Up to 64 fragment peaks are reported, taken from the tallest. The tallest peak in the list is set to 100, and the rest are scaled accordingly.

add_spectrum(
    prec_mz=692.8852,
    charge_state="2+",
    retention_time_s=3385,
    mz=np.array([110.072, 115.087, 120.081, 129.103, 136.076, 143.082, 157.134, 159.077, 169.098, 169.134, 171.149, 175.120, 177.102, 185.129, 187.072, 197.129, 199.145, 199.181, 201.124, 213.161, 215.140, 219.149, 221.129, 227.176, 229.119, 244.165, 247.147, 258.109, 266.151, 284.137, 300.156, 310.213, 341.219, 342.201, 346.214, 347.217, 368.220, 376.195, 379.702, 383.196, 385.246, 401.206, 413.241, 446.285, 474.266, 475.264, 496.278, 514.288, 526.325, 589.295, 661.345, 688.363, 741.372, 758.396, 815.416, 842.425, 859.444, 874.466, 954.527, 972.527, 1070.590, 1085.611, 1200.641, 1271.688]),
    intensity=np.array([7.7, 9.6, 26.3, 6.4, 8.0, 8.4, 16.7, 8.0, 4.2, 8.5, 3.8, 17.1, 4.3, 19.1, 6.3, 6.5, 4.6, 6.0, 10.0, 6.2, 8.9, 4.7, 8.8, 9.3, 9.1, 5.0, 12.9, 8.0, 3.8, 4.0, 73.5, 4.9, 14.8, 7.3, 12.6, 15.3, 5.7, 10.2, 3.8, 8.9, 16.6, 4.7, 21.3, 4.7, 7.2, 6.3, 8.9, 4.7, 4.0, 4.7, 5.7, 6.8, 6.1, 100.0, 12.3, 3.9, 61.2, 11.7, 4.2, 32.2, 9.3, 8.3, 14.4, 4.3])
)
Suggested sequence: IADLLTPWVSNR, probability 99%
Mods: none; Molecular formula: C63H101N17O18; Theoretical neutral mass: 1383.7510 Da; Share of listed intensity explained: 64%; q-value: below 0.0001; Protein: Uncharacterized protein (FRAAL1241, Q0RRB8); Precursor neutral mass: 1383.756 Da; Residues the ladder does not order: S10-N11
Matched peaks:
m/z 758.40: y6
m/z 300.16: b3
m/z 859.44: y7
m/z 972.53: y8
m/z 413.24: b4
m/z 185.13: b2
m/z 175.12: y1
m/z 157.13: a2
m/z 385.25: a4
m/z 1200.64: y10
m/z 376.20: y3
m/z 201.12: internal DL-CO
m/z 227.18: internal LL
m/z 229.12: internal DL
m/z 215.14: internal LT
m/z 1085.61: y9
m/z 159.08: internal AD-CO
m/z 342.20: internal DLL
m/z 197.13: internal LT-H2O
m/z 187.07: internal AD
m/z 475.26: y4
m/z 741.37: y6-NH3
m/z 199.18: internal LL-CO
m/z 661.35: y5
m/z 1271.69: y11
m/z 954.53: y8-H2O
m/z 526.33: b5
m/z 842.43: y7-NH3
m/z 379.70: y6^2+
Another precursor seems to contribute: YDTTLGTLAAPVSVVDEGIR, 3+, precursor 693.03. Ions: y4 474.27, y5 589.30, y6 688.36, y8 874.47, y10 1070.59

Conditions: Material from Frankia alni ACN14a was analysed. Sample conditions: strain: ACN14a. The enzyme used for digestion was trypsin. MS instrument: Q Exactive.